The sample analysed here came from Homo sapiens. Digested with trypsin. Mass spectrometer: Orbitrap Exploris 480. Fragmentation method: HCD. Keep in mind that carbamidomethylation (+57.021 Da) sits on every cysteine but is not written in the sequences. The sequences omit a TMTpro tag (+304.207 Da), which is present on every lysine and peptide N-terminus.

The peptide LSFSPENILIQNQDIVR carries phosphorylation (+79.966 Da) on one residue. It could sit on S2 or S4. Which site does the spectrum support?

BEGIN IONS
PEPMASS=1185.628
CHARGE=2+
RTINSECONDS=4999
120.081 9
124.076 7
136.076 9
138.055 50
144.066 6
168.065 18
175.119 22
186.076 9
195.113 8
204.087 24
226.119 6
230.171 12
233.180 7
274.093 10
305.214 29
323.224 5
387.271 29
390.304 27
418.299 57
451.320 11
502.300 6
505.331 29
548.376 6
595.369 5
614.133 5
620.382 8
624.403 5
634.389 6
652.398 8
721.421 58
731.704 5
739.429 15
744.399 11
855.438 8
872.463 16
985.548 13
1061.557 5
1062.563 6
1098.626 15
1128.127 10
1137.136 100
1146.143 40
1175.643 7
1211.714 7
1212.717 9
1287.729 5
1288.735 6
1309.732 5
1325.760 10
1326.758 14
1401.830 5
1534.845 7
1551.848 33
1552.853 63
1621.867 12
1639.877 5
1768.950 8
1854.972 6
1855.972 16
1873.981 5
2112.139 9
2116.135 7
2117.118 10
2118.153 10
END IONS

Result: site S4, LSFS(+79.97)PENILIQNQDIVR. On the basis of b2 at 505.331 and b3 at 652.398, the site that fits is S4, not S2.

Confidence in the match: secure
Fragment ions:
- F immonium, 120.081
- y1, 175.119
- cleaved tag, 305.214
- y3, 387.271
- a1, 390.304
- b1, 418.299
- y4, 502.300
- b2, 505.331
- a3, 624.403
- b3-H2O, 634.389
- b3, 652.398
- b4-H3PO4, 721.421
- y6, 744.399
- y7-NH3, 855.438
- y7, 872.463
- y8, 985.548
- b7-H3PO4, 1061.557
- b7-H3PO4 isotope, 1062.563
- y9, 1098.626
- y10, 1211.714
- y10 isotope, 1212.717
- b9-H3PO4, 1287.729
- b9-H3PO4 isotope, 1288.735
- y11, 1325.760
- y11 isotope, 1326.758
- y13, 1551.848
- y16-H3PO4, 1854.972